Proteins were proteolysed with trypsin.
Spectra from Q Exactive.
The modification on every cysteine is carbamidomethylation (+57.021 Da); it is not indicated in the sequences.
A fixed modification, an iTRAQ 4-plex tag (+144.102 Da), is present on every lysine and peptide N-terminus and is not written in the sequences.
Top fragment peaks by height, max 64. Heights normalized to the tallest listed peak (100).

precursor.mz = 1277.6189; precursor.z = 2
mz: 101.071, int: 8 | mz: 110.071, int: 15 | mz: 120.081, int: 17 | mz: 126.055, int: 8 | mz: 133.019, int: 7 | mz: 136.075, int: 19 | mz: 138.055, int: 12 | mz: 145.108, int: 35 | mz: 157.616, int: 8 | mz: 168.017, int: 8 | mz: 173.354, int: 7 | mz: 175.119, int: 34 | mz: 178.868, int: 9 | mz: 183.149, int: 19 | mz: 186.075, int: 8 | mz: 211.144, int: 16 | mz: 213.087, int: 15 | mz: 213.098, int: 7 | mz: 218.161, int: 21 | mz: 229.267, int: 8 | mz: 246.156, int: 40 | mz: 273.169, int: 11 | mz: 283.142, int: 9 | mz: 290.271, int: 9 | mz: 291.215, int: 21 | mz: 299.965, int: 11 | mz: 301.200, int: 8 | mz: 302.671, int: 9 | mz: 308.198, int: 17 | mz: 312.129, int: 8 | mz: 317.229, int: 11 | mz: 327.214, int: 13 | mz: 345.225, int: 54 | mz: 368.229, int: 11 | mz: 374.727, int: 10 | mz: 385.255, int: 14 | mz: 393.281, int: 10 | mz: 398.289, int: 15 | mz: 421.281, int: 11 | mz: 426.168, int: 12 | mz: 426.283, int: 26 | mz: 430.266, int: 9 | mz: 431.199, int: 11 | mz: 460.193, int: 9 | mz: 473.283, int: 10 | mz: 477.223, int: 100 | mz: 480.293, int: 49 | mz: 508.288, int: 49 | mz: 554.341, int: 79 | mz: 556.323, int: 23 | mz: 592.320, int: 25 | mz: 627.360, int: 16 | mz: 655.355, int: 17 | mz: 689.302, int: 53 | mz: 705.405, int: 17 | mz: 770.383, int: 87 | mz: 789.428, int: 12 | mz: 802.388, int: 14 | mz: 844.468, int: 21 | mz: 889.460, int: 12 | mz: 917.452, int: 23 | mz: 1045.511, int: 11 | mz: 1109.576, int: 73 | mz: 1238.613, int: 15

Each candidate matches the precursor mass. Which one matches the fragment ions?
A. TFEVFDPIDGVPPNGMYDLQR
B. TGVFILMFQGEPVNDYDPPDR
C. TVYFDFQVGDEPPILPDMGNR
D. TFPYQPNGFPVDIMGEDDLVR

Candidate C, TVYFDFQVGDEPPILPDMGNR. Looking at matched b and y ions, we get 2 for A, 2 for B, 13 for C and 2 for D.

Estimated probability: 99%
What each peak is: 101.071 = imm(Q), 120.081 = imm(F), 136.075 = imm(Y), 145.108 = cleaved tag, 175.119 = y1, 183.149 = int(PI-CO), 211.144 = int(PI), 213.087 = int(PD), 218.161 = a1, 246.156 = b1, 308.198 = int(PPI), 317.229 = a2, 327.214 = b2-H2O, 345.225 = b2, 421.281 = int(PPIL), 426.168 = int(YFD), 460.193 = y4-NH3, 477.223 = y4, 480.293 = a3, 508.288 = b3, 627.360 = a4, 655.355 = b4, 689.302 = y6, 770.383 = b5, 802.388 = y7, 889.460 = a6, 917.452 = b6, 1045.511 = b7, 1109.576 = y10, 1238.613 = y11